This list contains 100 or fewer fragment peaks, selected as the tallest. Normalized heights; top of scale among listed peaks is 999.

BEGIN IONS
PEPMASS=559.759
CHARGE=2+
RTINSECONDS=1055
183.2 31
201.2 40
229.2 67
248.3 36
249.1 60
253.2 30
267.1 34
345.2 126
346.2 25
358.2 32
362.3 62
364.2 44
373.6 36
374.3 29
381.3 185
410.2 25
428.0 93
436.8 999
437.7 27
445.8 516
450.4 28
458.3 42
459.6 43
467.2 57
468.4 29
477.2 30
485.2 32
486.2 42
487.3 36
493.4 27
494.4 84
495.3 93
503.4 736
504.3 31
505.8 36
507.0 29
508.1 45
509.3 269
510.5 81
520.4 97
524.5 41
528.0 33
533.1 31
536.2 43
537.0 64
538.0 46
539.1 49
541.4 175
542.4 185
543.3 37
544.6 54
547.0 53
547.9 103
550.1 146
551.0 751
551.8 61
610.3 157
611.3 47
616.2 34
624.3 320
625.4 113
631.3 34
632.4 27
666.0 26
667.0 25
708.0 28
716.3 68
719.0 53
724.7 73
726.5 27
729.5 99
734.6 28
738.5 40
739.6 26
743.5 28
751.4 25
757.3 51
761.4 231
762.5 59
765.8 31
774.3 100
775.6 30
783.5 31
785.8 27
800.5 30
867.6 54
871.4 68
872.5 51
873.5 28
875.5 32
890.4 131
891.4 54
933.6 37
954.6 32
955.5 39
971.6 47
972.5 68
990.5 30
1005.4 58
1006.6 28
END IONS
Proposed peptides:
* IDEHDFNTK (0.99)
Modified residues: none
Share of listed intensity explained: 49%
Backbone bonds with an ion: 8 of 8
Source protein: Translation initiation factor IF-3 (infC, P55872)
Position in protein: 95-103
Taxon: Bacillus subtilis
Precursor neutral mass: 1117.503 Da
What each peak is: precursor-H2O++ = 551.0, y8++ = 503.4, y7++ = 445.8, y5+ = 624.3, y4+ = 509.3, y6+ = 761.4, y6++ = 381.3, b5+ = 610.3, y7+ = 890.4, y3-NH3+ = 345.2, y5+ isotope = 625.4, b4+ = 495.3, y8-H2O++ = 494.4, b7+ = 871.4, b8+ = 972.5, b2+ = 229.2, y3+ = 362.3, y6+ isotope = 762.5, y8+ = 1005.4, y7+ isotope = 891.4, b6+ = 757.3, b5+ isotope = 611.3, a2+ = 201.2, b3+ = 358.2, b4-H2O+ = 477.2

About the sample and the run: The sample material stems from Bacillus subtilis subsp. subtilis str. 168. It compares small protein enrichment on small-pore solid phase material, alternative proteases to trypsin (Lys-C, Arg-C, chymotrypsin) and a proteogenomic search database, and applies the protocol to cells grown under 14 conditions. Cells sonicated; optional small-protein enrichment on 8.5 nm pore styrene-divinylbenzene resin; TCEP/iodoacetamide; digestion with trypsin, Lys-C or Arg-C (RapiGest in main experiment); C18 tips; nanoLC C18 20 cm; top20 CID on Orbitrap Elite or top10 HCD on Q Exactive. The protease used was trypsin. Note that fragmentation was by CID. Fragment m/z values are accurate only to about 0.5.